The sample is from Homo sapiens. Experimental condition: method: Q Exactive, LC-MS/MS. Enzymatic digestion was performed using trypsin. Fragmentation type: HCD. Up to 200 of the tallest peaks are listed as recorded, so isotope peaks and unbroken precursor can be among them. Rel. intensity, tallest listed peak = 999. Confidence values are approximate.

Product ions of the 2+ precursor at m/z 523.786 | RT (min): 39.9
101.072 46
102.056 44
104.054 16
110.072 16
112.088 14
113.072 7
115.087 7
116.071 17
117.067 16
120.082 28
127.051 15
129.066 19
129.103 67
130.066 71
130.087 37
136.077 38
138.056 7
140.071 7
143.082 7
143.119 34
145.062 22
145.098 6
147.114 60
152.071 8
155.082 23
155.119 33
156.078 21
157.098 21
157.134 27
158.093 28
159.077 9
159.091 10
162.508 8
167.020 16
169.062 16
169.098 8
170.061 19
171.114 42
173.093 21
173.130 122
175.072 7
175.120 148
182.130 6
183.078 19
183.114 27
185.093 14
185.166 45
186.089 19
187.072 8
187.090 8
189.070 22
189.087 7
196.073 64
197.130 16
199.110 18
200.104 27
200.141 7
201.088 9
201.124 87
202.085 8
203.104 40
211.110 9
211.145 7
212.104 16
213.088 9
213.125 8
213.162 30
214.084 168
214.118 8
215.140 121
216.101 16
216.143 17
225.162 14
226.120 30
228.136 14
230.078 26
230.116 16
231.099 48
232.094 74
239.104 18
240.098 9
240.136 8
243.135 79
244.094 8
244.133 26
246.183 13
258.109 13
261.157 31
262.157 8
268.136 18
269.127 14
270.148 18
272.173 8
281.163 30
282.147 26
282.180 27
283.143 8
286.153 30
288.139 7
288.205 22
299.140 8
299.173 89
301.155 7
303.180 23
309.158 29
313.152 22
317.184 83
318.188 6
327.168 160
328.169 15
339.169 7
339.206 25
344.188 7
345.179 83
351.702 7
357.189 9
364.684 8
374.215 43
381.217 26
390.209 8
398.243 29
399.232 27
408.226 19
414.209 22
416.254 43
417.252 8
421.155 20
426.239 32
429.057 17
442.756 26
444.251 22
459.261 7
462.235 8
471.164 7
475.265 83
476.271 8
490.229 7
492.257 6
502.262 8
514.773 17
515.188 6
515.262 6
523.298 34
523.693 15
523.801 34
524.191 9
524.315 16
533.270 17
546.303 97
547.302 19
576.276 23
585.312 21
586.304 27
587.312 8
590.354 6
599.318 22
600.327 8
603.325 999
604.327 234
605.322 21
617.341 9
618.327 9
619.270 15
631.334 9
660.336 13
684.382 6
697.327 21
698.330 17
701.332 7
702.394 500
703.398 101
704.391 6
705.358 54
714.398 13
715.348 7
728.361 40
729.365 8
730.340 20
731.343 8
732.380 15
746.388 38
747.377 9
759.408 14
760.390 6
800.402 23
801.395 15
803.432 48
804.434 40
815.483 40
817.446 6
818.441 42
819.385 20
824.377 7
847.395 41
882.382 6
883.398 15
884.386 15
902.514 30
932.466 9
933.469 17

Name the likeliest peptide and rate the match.
GSSLVGATAQR [99%]

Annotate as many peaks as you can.
imm Q 101.072
imm R-NH3 112.088
a2 117.067
b2-H2O 127.051
int(GA) 129.066
int(VG-CO) 129.103
b2 145.062
int(AT-CO) 145.098
int(AT-H2O) 155.082
int(VG) 157.098
y1-NH3 158.093
int(AT) 173.093
int(SL-CO) 173.130
int(SS) 175.072
y1 175.120
int(SL-H2O) 183.114
int(LV-CO) 185.166
int(AQ) 200.104
int(SL) 201.124
int(GAT-H2O) 212.104
int(LV) 213.162
b3-H2O 214.084
int(VGA) 228.136
int(GAT) 230.116
b3 232.094
int(TAQ-H2O) 283.143
y2-NH3 286.153
int(TAQ) 301.155
y2 303.180
a4 317.184
a4 iso1 318.188
b4-H2O 327.168
b4-H2O iso1 328.169
b4 345.179
y7²⁺ 351.702
y3-NH3 357.189
y3 374.215
a5 416.254
b5-H2O 426.239
y9-H2O²⁺ 442.756
b5 444.251
y4 475.265
y4 iso1 476.271
y5 546.303
y5 iso1 547.302
y6-H2O 585.312
y6 603.325
y6 iso1 604.327
y7-H2O 684.382
y7 702.394
y7 iso1 703.398
y8 815.483
y9 902.514